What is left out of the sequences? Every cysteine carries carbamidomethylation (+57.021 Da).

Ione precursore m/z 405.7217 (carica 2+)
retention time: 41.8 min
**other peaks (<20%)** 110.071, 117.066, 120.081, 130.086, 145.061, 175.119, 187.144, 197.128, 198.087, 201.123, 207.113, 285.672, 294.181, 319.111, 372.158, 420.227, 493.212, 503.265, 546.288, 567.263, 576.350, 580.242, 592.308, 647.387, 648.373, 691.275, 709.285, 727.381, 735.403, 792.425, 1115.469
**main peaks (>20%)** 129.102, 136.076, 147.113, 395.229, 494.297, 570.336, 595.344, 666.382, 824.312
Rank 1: GSATVTFK
Reliability: 99%
Mods: none
Molecular formula: C36H59N9O12
Calculated mass: 809.4283 Da
Mass error: +0.7 ppm
Bond coverage: 6 of 7
Neutral mass: 809.429 Da
Residues whose order the peaks leave open: G1-S2
Interpreted peaks: y1 +K (147.113); y2 +F (294.181); y3 +T (395.229); y4 +V (494.297); y5 +T (595.344); y6 +A (666.382); b2 +GS (145.061); y1-H2O (129.102); y1-NH3 (130.086); y6-H2O (648.373); y7-H2O (735.403); b3-H2O (198.087); a2 (117.066); immonium F (120.081)

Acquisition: The sample was digested using trypsin. Instrument used: Orbitrap Exploris 480.